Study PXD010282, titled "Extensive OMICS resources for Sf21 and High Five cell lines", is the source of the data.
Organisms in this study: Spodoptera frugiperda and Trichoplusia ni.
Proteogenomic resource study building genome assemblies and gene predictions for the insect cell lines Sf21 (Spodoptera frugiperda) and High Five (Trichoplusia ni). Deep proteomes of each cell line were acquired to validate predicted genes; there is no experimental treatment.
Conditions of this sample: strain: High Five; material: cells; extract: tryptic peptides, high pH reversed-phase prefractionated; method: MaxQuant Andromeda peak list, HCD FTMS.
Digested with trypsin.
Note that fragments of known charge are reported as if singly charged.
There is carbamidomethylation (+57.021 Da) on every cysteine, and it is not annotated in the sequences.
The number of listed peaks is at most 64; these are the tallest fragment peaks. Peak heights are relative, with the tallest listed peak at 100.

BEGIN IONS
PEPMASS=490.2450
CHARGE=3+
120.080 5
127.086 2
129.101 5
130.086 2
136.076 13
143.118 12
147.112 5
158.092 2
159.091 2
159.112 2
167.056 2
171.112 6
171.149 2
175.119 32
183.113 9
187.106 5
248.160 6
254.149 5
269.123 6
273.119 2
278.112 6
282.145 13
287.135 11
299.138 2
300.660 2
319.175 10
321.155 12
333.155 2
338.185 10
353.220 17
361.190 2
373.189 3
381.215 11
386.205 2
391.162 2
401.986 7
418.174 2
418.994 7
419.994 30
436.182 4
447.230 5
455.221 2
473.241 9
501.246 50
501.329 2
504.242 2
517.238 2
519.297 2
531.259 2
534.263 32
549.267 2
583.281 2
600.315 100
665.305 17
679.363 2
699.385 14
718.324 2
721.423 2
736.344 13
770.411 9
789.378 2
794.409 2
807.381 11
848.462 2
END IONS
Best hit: YNSAIIAAMSQSGR
Conf.: 99%
Alternatives: none
Modified residues: none
Formula: C61H101N19O21S
Mass error: -0.6 ppm
Share of listed intensity explained: 29%
Backbone bonds with an ion: 10 of 13
Residues whose order the peaks leave open: Y1-N2, S3-A4, S12-G13
Ion assignments: y1 at 175.119, y3 at 319.175, y4 at 447.230, y5 at 534.263, y6 at 665.305, y6²⁺ at 333.155, y7 at 736.344, y8 at 807.381, b2 at 278.112, b4 at 436.182, b5 at 549.267, y1-NH3 at 158.092, y5-NH3 at 517.238, y7-H2O at 718.324, y8-H2O at 789.378, b4-H2O at 418.174, b5-H2O at 531.259, int NSA at 273.119, int NSAI at 386.205, immonium Y at 136.076